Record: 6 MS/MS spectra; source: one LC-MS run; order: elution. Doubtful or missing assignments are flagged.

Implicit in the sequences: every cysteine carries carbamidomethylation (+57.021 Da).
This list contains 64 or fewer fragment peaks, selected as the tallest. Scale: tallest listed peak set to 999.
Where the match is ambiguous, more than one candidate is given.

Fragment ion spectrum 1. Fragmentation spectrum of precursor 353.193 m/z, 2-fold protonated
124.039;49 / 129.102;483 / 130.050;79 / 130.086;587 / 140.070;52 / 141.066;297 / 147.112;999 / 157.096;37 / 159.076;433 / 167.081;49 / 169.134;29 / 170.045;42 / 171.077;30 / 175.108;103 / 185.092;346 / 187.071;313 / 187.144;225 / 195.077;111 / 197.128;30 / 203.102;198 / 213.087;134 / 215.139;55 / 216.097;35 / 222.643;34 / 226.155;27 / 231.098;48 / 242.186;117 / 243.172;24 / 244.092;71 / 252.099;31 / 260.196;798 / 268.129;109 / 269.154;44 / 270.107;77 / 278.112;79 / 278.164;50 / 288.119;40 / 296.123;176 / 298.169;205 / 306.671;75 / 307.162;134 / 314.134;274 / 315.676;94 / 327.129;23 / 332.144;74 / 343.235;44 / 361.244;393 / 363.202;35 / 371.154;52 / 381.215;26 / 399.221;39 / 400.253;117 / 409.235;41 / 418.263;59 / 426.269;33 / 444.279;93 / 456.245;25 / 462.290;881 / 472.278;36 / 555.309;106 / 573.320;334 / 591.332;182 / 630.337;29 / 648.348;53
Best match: GGETTLK [very high]
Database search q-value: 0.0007
Fragment assignments:
- y1+, 147.112
- y2+, 260.196
- y3+, 361.244
- y4+, 462.290
- y5+, 591.332
- y6+, 648.348
- b3+, 244.092
- y1-H2O+, 129.102
- y1-NH3+, 130.086
- y2-H2O+, 242.186
- y2-NH3+, 243.172
- y3-H2O+, 343.235
- y4-H2O+, 444.279
- y4-H2O++, 222.643
- y5-H2O+, 573.320
- y6-H2O++, 315.676
- b4-H2O+, 327.129
- a3+, 216.097
- internal-GE-CO, 159.076
- internal-TT-CO, 175.108
- internal-TT-H2O, 185.092
- internal-GE, 187.071
- internal-TL-CO, 187.144
- internal-TL-H2O, 197.128
- internal-TT, 203.102
- internal-ET-H2O, 213.087
- internal-TL, 215.139
- internal-ET, 231.098
- internal-GET-H2O, 270.107
- internal-GET, 288.119
- internal-ETT-H2O, 314.134
- internal-ETT, 332.144

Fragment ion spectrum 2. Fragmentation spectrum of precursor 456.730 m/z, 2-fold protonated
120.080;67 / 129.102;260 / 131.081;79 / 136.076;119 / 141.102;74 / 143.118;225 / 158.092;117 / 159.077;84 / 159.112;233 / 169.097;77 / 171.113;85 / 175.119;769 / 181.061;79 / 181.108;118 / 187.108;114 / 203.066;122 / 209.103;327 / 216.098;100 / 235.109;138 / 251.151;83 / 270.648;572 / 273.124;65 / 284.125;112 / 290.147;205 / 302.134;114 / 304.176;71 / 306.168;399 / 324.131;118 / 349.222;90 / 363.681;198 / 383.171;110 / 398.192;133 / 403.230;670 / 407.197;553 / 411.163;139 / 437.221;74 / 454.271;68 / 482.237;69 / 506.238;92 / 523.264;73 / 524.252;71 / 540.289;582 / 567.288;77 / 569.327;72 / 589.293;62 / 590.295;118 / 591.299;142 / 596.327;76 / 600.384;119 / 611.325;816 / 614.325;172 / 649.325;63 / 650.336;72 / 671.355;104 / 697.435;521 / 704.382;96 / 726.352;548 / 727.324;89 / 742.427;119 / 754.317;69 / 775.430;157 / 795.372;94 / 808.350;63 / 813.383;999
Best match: VSDAHLDR [very high]
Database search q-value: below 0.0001
Fragment assignments:
- y1+, 175.119
- y2+, 290.147
- y3+, 403.230
- y4+, 540.289
- y4++, 270.648
- y5+, 611.325
- y5++, 306.168
- y6+, 726.352
- y6++, 363.681
- y7+, 813.383
- y7++, 407.197
- b2+, 187.108
- b3+, 302.134
- y1-NH3+, 158.092
- y4-NH3+, 523.264
- y7-H2O+, 795.372
- y7-H2O++, 398.192
- b2-H2O+, 169.097
- b3-H2O+, 284.125
- a2+, 159.112
- internal-AH-CO, 181.108
- internal-SD, 203.066
- internal-AH, 209.103
- internal-HL, 251.151
- internal-DAH, 324.131
- internal-SDAH, 411.163

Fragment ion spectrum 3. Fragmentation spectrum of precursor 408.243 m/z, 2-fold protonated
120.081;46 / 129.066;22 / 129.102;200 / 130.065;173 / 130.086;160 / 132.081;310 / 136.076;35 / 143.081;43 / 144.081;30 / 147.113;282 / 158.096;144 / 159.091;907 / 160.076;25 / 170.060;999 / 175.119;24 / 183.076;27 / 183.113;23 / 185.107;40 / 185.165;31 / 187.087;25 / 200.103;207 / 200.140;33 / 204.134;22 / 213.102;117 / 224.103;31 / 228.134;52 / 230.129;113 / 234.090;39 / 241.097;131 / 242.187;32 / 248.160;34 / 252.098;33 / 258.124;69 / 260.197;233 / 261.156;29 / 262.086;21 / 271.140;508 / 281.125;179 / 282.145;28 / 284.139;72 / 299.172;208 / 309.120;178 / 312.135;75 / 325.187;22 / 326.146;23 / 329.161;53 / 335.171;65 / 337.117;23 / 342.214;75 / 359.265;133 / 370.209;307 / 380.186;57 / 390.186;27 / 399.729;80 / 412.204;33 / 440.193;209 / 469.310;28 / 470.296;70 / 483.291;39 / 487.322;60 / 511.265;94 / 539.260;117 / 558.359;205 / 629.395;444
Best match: WAAQVIK [very high]
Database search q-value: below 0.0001
Fragment assignments:
- y1+, 147.113
- y2+, 260.197
- y3+, 359.265
- y4+, 487.322
- y5+, 558.359
- y6+, 629.395
- b2+, 258.124
- b3+, 329.161
- y1-H2O+, 129.102
- y1-NH3+, 130.086
- y2-H2O+, 242.187
- y4-H2O+, 469.310
- y4-NH3+, 470.296
- b4-NH3+, 440.193
- b5-NH3+, 539.260
- a2+, 230.129
- prec-NH3++, 399.729
- internal-AAQ, 271.140
- internal-AQV, 299.172
- internal-AAQV, 370.209
- immonium W, 159.091

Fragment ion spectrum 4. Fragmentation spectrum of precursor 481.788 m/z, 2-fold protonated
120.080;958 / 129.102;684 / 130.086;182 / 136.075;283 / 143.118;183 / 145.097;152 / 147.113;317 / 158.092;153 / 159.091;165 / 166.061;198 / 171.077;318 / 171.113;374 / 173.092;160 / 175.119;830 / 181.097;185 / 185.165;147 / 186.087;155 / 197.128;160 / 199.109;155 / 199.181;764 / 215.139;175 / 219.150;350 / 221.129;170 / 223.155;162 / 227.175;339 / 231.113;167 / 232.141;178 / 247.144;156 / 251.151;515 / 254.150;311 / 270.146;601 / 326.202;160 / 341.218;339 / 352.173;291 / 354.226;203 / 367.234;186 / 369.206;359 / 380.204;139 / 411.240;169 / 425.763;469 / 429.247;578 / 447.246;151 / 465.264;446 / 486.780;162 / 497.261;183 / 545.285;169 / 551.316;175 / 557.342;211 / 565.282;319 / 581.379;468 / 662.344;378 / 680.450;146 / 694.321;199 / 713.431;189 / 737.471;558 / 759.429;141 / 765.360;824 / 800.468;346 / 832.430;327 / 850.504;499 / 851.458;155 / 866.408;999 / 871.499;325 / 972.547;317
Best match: IQVIFTGGK [low]
Fragment assignments:
- y1+, 147.113
- b3+, 341.218
- b7+, 759.429
- y1-H2O+, 129.102
- y1-NH3+, 130.086
- y4-NH3++, 173.092
- immonium F, 120.080

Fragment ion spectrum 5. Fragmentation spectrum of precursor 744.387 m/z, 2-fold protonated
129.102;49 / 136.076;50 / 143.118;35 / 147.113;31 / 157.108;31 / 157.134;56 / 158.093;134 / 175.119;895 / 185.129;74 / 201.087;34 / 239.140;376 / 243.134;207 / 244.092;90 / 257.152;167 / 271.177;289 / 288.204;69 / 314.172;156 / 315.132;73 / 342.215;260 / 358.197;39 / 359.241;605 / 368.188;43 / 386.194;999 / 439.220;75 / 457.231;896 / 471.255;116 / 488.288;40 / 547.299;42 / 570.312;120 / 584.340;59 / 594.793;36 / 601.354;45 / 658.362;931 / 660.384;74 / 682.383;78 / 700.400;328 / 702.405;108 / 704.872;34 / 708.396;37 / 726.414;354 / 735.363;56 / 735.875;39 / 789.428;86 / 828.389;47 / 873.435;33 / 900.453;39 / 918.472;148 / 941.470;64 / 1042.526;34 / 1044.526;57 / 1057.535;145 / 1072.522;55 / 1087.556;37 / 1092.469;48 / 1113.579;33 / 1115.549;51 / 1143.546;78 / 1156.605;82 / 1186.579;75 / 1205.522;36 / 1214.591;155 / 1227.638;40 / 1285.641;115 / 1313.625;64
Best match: GDAAVREELMAAVR [very high]
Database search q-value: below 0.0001
Fragment assignments:
- y1+, 175.119
- y5+, 547.299
- y6+, 660.384
- y7+, 789.428
- y8+, 918.472
- y12++, 658.362
- b3+, 244.092
- b4+, 315.132
- b8+, 828.389
- b9+, 941.470
- b10+, 1072.522
- b11+, 1143.546
- b12+, 1214.591
- y1-H2O+, 157.108
- y1-NH3+, 158.093
- y8-H2O+, 900.453
- y9-NH3+, 1057.535
- y10-NH3+, 1156.605
- y11-NH3+, 1227.638
- a11+, 1115.549
- prec-NH3++, 735.875

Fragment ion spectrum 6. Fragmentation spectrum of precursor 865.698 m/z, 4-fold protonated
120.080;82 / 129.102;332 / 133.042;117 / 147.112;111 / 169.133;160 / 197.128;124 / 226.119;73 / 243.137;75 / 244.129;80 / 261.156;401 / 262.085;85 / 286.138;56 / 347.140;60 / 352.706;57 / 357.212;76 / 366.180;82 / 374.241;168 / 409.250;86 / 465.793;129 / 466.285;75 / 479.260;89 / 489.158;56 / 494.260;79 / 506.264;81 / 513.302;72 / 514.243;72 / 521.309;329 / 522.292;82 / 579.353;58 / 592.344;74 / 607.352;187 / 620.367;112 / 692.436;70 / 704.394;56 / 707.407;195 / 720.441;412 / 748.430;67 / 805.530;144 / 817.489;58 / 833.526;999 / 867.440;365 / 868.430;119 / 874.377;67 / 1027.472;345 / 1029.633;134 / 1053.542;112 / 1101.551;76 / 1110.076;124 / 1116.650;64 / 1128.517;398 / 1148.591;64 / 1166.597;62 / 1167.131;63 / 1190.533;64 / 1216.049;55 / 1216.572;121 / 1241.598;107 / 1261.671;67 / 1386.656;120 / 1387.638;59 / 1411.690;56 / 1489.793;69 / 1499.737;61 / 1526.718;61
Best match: LKDHLLIPVSNSEMEKVDGLLTCCSVFINK [very high]
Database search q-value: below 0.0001
Fragment assignments:
- y1+, 147.112
- y2+, 261.156
- y3+, 374.241
- y4+, 521.309
- y5+, 620.367
- y6+, 707.407
- y7+, 867.440
- y8+, 1027.472
- y8++, 514.243
- y9+, 1128.517
- y10+, 1241.598
- y12+, 1411.690
- y13+, 1526.718
- y21++, 1216.049
- b3+, 357.212
- b5+, 607.352
- b6+, 720.441
- b7+, 833.526
- b8++, 465.793
- b9+, 1029.633
- b19++, 1053.542
- b20++, 1110.076
- y1-H2O+, 129.102
- y2-NH3+, 244.129
- y15-H2O++, 868.430
- a7+, 805.530
- internal-PV-CO, 169.133
- internal-PV, 197.128
- internal-TC, 262.085
- internal-DGL, 286.138
- internal-CSV, 347.140
- internal-DHLL, 479.260
- immonium F, 120.080
- immonium C(cam), 133.042

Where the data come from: This one is from Mus musculus. The study asks how amino acids regulate ammonia removal and shows that SIRT4 removes lysine carbamylation from ornithine transcarbamylase (OTC K307) to inactivate it. These two runs are carbamyl-lysine-enriched peptide analyses of mouse liver, used to screen for carbamylated proteins. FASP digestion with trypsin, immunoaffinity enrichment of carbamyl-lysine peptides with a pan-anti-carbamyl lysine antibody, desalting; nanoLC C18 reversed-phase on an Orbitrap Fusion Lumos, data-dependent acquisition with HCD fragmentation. Sample details: material: liver; extract: carbamyl-lysine peptide immunoenrichment. For digestion, trypsin was used. How were the spectra acquired? On Orbitrap Fusion Lumos, using HCD.